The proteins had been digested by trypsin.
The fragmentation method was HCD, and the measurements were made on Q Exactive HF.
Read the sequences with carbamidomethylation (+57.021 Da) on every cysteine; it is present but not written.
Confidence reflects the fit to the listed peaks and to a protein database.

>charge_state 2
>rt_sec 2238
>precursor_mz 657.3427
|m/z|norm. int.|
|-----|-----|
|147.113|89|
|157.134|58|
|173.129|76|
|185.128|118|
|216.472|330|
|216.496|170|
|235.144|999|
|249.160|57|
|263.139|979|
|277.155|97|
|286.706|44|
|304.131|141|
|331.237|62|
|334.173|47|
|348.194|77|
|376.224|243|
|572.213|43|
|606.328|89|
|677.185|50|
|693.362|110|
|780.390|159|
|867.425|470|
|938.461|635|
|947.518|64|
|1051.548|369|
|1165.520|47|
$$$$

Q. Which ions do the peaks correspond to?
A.
m/z 147.113: y1 +K
m/z 331.237: y3 +AI
m/z 606.328: y6 +GSM
m/z 693.362: y7 +S
m/z 780.390: y8 +S
m/z 867.425: y9 +S
m/z 938.461: y10 +A
m/z 1051.548: y11 +I
m/z 263.139: b2 +VY
m/z 376.224: b3 +I
m/z 235.144: a2
m/z 157.134: IA-CO internal
m/z 185.128: IA internal
m/z 249.160: YI-CO internal
m/z 277.155: YI internal
m/z 348.194: YIA internal

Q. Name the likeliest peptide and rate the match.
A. VYIASSSGSMAIK, probability 0.99

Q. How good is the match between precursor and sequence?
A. That is an error of +0.9 ppm, since the calculated m/z is 657.3421.

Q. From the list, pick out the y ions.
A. y1, y3, y6, y7, y8, y9, y10 and y11.

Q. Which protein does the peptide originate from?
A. Adapter SH3BGRL (SH3BGRL, Q58DU7), residues 5 to 17.

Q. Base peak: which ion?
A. m/z 235.144 corresponds to a2, i.e. the first 2 residues (VY), charge 1+, minus CO.